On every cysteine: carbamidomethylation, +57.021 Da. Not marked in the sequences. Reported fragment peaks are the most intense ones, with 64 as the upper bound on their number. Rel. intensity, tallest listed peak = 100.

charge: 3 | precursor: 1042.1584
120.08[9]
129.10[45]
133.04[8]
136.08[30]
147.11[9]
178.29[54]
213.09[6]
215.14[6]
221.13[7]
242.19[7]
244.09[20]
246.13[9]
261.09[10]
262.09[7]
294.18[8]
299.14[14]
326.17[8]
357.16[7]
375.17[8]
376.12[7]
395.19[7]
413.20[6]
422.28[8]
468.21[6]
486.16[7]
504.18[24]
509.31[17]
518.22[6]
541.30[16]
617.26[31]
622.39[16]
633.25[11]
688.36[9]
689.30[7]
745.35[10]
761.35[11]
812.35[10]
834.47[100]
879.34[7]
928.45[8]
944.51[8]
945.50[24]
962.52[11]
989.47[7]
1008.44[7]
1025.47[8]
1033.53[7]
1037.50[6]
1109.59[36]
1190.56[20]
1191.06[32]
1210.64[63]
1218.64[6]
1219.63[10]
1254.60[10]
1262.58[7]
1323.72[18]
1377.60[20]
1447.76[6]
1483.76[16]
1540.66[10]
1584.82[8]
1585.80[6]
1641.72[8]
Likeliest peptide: AGDMELKPFSGEDYTCITFQPDLSKFK
Assignment confidence: almost certain, 99%
Also possible: none in contention
Calculated monoisotopic mass: 3123.4569 Da
Precursor error: -1.1 ppm
Protein match: DNA topoisomerase 2-alpha (Top2a, Q01320)
Species: Mus musculus
Observed mass: 3123.453 Da
What each peak is: 147.11 -> y1, 294.18 -> y2, 422.28 -> y3, 509.31 -> y4, 622.39 -> y5, 834.47 -> y7, 962.52 -> y8, 1109.59 -> y9, 1210.64 -> y10, 1323.72 -> y11, 1483.76 -> y12, 1190.56 -> y20++, 244.09 -> b3, 504.18 -> b5, 617.26 -> b6, 745.35 -> b7, 989.47 -> b9, 1262.58 -> b12, 1377.60 -> b13, 689.30 -> b13++, 1540.66 -> b14, 1641.72 -> b15, 1008.44 -> b18++, 129.10 -> y1-H2O, 945.50 -> y8-NH3, 486.16 -> b5-H2O, 812.35 -> b15-H2O++, 213.09 -> internal PD, 215.14 -> internal IT, 242.19 -> internal LK, 261.09 -> internal ME, 262.09 -> internal TC, 326.17 -> internal PDL, 357.16 -> internal TCI-H2O, 375.17 -> internal TCI, 376.12 -> internal DME, 413.20 -> internal PDLS, 518.22 -> internal PFSGE, 541.30 -> internal PDLSK, 633.25 -> internal PFSGED, 120.08 -> imm F, 133.04 -> imm C(cam), 136.08 -> imm Y, 1191.06 -> y20++ M+1

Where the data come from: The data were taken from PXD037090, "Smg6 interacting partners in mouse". Sampled organism(s): Mus musculus. The study asks how the NMD endonuclease SMG6 acts in male germ cells and whether it links to the chromatoid body and the piRNA pathway. Testis lysates from adult mice were immunoprecipitated with anti-SMG6, anti-SMG7 or rabbit IgG control, and the bound proteins were identified by mass spectrometry. Experimental condition: material: chromatoid body from testis; genotype: control (Smg6 floxed, Ngn3-Cre negative); extract: DDX4 immunoprecipitation (chromatoid body isolation). The digest was prepared with trypsin. Instrument and fragmentation method: LTQ Orbitrap Elite, HCD.